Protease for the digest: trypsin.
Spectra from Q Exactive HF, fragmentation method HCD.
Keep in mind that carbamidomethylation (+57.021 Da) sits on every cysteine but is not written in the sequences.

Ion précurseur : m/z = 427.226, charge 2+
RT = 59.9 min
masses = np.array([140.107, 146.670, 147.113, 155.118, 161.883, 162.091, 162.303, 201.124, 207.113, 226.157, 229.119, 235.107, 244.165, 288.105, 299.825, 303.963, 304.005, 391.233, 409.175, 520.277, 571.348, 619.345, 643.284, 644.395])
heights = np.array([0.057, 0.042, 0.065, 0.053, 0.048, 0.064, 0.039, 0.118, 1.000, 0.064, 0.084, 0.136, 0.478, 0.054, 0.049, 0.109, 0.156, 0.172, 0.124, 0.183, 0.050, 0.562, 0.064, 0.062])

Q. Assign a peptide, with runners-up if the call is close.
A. SFVEFPK (98%)

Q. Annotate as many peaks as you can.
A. a2 = 207.113, y5 = 619.345, y2 = 244.165, y4 = 520.277, y3 = 391.233, b2 = 235.107, internal VE-CO = 201.124, internal VE = 229.119, y1 = 147.113, y2-H2O = 226.157

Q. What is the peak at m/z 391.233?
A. m/z 391.233 is due to y3, that is, the last 3 residues (FPK), charge 1+.

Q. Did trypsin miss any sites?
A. Missed sites: 0.

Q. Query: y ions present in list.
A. y1, y2, y3, y4 and y5.

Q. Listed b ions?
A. b2.